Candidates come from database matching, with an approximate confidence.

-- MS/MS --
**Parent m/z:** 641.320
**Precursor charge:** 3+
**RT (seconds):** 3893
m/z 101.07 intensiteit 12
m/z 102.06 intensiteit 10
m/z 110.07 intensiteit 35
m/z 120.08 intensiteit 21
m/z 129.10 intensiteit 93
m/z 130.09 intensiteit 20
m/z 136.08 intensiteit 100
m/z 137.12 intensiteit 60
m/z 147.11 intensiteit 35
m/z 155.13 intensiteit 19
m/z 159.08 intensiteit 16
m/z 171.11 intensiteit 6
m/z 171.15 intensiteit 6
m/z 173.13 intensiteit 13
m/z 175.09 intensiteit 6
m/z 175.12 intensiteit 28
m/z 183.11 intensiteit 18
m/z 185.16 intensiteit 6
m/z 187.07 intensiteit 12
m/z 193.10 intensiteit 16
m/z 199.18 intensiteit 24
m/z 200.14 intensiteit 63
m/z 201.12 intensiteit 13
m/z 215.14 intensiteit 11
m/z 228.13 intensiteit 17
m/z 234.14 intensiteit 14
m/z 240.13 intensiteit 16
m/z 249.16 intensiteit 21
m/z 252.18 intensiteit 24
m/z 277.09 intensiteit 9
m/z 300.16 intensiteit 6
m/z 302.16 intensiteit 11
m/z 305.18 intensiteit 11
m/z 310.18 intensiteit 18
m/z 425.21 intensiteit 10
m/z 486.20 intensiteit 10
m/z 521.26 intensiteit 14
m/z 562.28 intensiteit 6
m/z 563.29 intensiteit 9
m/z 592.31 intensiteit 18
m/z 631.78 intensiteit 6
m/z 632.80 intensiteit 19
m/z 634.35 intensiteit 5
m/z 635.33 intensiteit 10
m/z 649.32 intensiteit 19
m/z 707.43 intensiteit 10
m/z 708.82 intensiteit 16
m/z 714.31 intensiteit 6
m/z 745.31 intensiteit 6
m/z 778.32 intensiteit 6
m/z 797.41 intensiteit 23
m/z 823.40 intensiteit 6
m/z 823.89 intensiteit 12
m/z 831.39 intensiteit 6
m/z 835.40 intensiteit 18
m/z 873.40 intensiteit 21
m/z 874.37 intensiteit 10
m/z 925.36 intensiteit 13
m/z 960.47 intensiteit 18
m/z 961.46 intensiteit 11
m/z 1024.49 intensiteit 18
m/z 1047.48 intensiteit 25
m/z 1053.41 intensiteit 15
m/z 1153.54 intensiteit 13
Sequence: M[Oxidation]KETQKSIYYITGESK, probability 0.90
PTMs: oxidation on M1; Molecular formula: C84H136N20O29S; Explained intensity: 32%; Backbone bonds with an ion: 7 of 15; Protein's organism: Homo sapiens; Neutral mass: 1920.938 Da; Order not shown by the fragments: M1-S7, T12-E14
Peak assignments: 101.07: imm. Q; 102.06: imm. E; 129.10: y1-H2O; 130.09: y1-NH3; 136.08: imm. Y; 147.11: y1; 234.14: y2; 425.21: b7²⁺; 521.26: y5; 563.29: b9²⁺; 634.35: y6; 635.33: p-H2O³⁺; 797.41: y7; 831.39: b7-H2O; 960.47: y8

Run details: The sample derives from Homo sapiens. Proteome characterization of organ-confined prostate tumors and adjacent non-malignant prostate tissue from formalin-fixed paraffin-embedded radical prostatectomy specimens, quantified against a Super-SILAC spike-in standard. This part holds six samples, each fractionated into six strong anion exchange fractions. Experimental condition: material: prostate tissue, FFPE radical prostatectomy; method: Super-SILAC spike-in standard, Q Exactive; extract: whole cell protein extract, FASP digest, SAX fractionation. Proteolytic enzyme: trypsin. Ions fragmented via HCD.